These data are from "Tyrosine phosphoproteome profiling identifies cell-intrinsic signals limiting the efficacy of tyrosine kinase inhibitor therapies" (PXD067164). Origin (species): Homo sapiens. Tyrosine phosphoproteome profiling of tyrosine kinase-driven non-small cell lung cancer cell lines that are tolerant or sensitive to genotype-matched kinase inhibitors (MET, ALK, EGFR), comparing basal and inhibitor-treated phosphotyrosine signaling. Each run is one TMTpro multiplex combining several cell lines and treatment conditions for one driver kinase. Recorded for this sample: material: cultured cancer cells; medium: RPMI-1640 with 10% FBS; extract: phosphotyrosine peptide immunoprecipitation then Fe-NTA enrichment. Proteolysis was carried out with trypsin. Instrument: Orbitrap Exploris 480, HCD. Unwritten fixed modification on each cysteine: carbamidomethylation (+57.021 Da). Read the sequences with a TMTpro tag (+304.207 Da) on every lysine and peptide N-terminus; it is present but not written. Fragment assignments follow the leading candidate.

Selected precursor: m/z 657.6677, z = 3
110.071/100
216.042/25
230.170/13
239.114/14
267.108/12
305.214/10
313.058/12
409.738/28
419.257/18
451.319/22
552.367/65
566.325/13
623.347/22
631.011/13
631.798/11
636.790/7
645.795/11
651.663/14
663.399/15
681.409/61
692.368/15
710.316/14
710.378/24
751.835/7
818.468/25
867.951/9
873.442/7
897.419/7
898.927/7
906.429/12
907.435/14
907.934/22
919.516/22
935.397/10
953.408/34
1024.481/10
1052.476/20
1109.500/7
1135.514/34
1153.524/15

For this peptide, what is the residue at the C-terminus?
K = lysine.

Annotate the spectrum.
451.32: y1 | 552.37: y2 | 681.41: y3 | 818.47: y4 | 409.74: y4 2+ | 919.52: y5 | 419.26: b1 | 566.33: b2 | 623.35: b3 | 710.38: b4 | 953.41: b5 | 1052.48: b6 | 1153.52: b7 | 645.80: b8 2+ | 710.32: b9 2+ | 663.40: y3-H2O | 692.37: b4-H2O | 935.40: b5-H2O | 1135.51: b7-H2O | 636.79: b8-H2O 2+ | 751.84: b10-H2O 2+ | 1024.48: a6 | 651.66: p-H2O 3+ | 239.11: int TH | 267.11: int HE | 110.07: H immonium | 216.04: Y(ph) immonium | 305.21: tag ion

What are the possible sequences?
NFGSY[Phospho]VTHETK (99%)

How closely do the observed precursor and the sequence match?
Against the calculated m/z of 657.6671, the error is +0.9 ppm.